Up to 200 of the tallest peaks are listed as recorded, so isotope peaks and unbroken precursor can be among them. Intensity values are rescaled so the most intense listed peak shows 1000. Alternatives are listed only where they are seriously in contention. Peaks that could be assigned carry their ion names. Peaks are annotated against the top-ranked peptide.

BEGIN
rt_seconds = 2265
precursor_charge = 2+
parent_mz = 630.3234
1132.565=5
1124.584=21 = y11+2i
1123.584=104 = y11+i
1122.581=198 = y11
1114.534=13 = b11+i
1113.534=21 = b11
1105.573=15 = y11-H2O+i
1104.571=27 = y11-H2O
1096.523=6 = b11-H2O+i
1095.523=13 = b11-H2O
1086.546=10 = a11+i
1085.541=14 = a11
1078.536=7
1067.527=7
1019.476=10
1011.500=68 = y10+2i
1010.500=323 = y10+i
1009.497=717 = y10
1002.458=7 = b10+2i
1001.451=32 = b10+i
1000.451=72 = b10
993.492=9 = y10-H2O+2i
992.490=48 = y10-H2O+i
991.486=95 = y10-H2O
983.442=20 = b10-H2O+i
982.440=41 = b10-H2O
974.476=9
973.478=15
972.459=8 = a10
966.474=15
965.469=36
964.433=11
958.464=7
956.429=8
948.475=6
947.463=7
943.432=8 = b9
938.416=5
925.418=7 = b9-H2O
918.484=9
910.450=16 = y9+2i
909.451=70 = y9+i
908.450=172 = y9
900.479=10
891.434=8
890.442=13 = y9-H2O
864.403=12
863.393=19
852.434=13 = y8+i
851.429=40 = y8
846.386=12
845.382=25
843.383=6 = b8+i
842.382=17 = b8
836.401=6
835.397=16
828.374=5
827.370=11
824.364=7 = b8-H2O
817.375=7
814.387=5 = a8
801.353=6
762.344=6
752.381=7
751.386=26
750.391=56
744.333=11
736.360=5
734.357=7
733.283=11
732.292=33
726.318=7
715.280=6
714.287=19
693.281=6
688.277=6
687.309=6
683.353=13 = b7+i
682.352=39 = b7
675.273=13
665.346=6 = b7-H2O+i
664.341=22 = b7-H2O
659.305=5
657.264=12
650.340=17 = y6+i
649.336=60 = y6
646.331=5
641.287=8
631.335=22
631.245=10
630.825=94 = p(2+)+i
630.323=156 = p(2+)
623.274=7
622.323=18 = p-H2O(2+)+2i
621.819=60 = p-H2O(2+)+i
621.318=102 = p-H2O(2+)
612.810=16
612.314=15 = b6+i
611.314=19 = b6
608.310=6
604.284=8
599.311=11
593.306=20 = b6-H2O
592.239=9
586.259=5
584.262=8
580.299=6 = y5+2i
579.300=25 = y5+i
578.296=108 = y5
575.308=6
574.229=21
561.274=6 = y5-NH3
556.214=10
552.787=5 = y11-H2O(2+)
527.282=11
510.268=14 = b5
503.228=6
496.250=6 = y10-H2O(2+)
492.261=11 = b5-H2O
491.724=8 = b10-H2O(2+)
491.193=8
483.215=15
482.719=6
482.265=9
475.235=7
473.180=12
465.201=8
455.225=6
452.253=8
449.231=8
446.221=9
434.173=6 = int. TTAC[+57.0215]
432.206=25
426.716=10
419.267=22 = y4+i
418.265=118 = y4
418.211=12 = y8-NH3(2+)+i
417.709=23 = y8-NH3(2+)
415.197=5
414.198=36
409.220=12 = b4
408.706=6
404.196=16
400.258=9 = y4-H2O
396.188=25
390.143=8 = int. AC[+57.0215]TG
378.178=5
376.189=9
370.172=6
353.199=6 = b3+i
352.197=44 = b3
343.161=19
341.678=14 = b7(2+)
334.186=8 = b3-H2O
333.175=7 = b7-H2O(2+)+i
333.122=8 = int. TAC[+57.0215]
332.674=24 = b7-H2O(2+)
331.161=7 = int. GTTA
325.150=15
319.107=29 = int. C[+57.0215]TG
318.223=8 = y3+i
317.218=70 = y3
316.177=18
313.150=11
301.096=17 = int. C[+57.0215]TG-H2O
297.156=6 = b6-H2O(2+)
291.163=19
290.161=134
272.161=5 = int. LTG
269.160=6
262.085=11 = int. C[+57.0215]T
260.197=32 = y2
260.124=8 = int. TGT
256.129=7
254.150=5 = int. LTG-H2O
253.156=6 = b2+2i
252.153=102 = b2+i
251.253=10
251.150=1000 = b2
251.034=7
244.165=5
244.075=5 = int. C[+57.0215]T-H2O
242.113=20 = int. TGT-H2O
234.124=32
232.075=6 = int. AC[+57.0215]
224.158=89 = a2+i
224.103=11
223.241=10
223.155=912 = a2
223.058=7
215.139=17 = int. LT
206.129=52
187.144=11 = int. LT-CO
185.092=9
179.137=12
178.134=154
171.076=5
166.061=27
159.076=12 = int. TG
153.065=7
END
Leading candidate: HLTGTTAC[+57.0215]TGIK (prob. 0.99)
Formula: C52H90N16O18S
Calculated monoisotopic mass: 1258.6340 Da
Precursor error: -1.4 ppm
Backbone bonds with an ion: 11 of 11
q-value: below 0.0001
Precursor neutral mass: 1258.632 Da
Order taken from the database: none

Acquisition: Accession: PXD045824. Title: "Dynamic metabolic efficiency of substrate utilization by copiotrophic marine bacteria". The study's record names Alteromonas macleodii and Ruegeria pomeroyi DSS-3. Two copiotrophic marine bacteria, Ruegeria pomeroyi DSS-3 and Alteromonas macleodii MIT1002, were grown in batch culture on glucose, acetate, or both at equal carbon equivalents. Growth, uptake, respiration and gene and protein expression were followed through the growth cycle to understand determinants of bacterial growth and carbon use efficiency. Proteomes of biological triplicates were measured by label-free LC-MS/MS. Experimental condition: strain: DSS-3; material: cells; medium: glucose + acetate. Proteins were proteolysed with trypsin. The instrument used was Orbitrap Fusion.